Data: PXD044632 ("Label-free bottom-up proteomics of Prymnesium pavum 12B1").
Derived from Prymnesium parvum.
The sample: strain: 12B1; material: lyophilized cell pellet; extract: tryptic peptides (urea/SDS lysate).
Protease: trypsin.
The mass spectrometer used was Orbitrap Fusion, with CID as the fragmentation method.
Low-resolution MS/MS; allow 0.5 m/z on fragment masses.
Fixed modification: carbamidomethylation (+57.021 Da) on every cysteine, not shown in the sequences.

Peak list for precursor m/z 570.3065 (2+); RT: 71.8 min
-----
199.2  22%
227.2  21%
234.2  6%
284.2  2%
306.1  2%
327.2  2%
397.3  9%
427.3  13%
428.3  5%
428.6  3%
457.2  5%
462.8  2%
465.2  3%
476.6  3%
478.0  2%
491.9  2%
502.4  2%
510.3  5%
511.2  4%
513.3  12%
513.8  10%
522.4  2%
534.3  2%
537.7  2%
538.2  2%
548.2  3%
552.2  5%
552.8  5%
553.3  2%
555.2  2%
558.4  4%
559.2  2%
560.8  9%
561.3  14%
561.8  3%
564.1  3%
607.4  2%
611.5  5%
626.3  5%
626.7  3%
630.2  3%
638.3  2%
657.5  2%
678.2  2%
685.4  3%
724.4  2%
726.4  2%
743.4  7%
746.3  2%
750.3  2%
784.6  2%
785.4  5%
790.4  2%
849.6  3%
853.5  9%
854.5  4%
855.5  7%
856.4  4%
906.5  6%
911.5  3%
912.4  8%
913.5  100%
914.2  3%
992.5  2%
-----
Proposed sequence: IIGAM[+15.9949]QLYSK (confidence 0.99)
Modified residues: oxidation on M5
Elemental formula: C51H86N12O15S
Bonds covered: 7 of 9
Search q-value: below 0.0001
Source protein: Clathrin heavy chain linker core motif domain-containing protein (AB1Y20_005213, A0AB34J3M4)
Protein's organism: Prymnesium parvum
Peak annotations:
-----
199.2  22% [a2]
227.2  21% [b2]
234.2  6% [y2]
284.2  2% [b3]
306.1  2% [unassigned]
327.2  2% [a4]
397.3  9% [y3]
427.3  13% [unassigned]
428.3  5% [unassigned]
428.6  3% [unassigned]
457.2  5% [unassigned]
462.8  2% [unassigned]
465.2  3% [unassigned]
476.6  3% [unassigned]
478.0  2% [unassigned]
491.9  2% [unassigned]
502.4  2% [unassigned]
510.3  5% [y4]
511.2  4% [unassigned]
513.3  12% [unassigned]
513.8  10% [y9²⁺]
522.4  2% [unassigned]
534.3  2% [unassigned]
537.7  2% [unassigned]
538.2  2% [unassigned]
548.2  3% [unassigned]
552.2  5% [unassigned]
552.8  5% [unassigned]
553.3  2% [unassigned]
555.2  2% [unassigned]
558.4  4% [unassigned]
559.2  2% [unassigned]
560.8  9% [unassigned]
561.3  14% [precursor-H2O²⁺]
561.8  3% [unassigned]
564.1  3% [unassigned]
607.4  2% [unassigned]
611.5  5% [unassigned]
626.3  5% [unassigned]
626.7  3% [unassigned]
630.2  3% [b6]
638.3  2% [unassigned]
657.5  2% [unassigned]
678.2  2% [unassigned]
685.4  3% [unassigned]
724.4  2% [unassigned]
726.4  2% [unassigned]
743.4  7% [b7]
746.3  2% [unassigned]
750.3  2% [unassigned]
784.6  2% [unassigned]
785.4  5% [y6]
790.4  2% [unassigned]
849.6  3% [unassigned]
853.5  9% [unassigned]
854.5  4% [unassigned]
855.5  7% [unassigned]
856.4  4% [unassigned]
906.5  6% [b8]
911.5  3% [unassigned]
912.4  8% [unassigned]
913.5  100% [y8]
914.2  3% [unassigned]
992.5  2% [unassigned]
-----